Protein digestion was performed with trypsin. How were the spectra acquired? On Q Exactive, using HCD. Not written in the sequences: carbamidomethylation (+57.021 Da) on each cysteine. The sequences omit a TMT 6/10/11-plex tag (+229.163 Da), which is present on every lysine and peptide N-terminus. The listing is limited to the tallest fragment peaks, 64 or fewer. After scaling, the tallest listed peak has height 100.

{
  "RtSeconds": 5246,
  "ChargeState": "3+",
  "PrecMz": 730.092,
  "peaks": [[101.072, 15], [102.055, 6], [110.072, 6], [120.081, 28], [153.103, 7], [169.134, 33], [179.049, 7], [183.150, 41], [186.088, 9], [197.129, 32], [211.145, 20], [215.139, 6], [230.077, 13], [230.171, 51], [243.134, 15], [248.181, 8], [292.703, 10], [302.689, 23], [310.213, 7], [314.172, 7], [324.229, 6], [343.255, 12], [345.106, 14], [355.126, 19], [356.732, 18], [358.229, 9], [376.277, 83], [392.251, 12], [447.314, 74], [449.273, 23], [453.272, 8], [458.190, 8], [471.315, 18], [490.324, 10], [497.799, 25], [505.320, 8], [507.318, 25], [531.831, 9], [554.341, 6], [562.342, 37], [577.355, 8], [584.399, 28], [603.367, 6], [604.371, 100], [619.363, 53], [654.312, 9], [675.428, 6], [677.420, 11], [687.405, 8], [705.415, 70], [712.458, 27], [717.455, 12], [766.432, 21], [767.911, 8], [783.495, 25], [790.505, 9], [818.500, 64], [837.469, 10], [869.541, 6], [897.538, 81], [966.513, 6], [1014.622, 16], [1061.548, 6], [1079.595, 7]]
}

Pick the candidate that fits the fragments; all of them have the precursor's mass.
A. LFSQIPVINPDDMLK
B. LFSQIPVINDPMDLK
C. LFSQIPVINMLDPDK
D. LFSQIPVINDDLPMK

LFSQIPVINDDLPMK, labeled D.

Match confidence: near certain
Assigned peaks: [(101.072, "imm(Q)"), (120.081, "imm(F)"), (230.171, "whole tag"), (302.689, "y3++"), (310.213, "int(IPV)"), (343.255, "b1"), (345.106, "int(NDD)"), (376.277, "y1"), (458.190, "int(INDD)"), (490.324, "b2"), (507.318, "y2"), (577.355, "b3"), (604.371, "y3"), (654.312, "int(PVINDD)"), (677.420, "a4"), (687.405, "b4-H2O"), (705.415, "b4"), (717.455, "y4"), (790.505, "a5"), (818.500, "b5"), (897.538, "b6-H2O"), (1014.622, "b7"), (1061.548, "y7")]